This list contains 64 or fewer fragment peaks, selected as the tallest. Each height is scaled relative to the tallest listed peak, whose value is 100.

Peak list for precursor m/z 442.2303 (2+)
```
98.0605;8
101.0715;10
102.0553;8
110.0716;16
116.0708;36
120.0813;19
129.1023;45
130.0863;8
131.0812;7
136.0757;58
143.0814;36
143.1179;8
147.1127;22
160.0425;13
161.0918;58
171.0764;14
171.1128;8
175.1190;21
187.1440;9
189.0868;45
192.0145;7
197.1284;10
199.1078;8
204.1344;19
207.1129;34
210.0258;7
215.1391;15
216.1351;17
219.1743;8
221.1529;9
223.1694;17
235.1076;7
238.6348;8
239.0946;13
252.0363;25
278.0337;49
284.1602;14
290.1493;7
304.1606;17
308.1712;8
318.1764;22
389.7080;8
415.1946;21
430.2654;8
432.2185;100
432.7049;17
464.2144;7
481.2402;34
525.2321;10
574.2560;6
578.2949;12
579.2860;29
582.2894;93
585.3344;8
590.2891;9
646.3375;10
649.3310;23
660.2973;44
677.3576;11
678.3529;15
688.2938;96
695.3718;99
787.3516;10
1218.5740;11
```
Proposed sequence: STLTYNGK (99%)
Calculated monoisotopic mass: 882.4447 Da
Precursor mass error: +1.5 ppm
Share of listed intensity explained: 38%
Bonds covered: 6 of 7
Source protein: Uncharacterized protein (SAMN05444388_101214, A0A1M5G1Z9)
Species: Flavobacterium johnsoniae
Fragment assignments: {"y1-18": 129.1023, "y1-17": 130.0863, "imm(Y)": 136.0757, "y1": 147.1127, "a2": 161.0918, "b2-18": 171.0764, "b2": 189.0868, "y2": 204.1344, "b3-18": 284.1602, "y3": 318.1764, "y7-18^2": 389.7080, "y4-17": 464.2144, "y4": 481.2402, "y5": 582.2894, "y6-18": 677.3576, "y6": 695.3718}

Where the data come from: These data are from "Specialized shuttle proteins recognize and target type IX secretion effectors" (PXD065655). Sample: Flavobacterium johnsoniae. Experimental condition: strain: CJ1827 (streptomycin-resistant derivative of ATCC 17061); material: cell lysate; medium: Casitone Yeast Extract (CYE); extract: anti-GFP co-immunoprecipitation after DSSO cross-linking. The peptides come from proteins digested with trypsin. Spectra were acquired on Q Exactive Plus. Note that fragments of known charge are reported as if singly charged.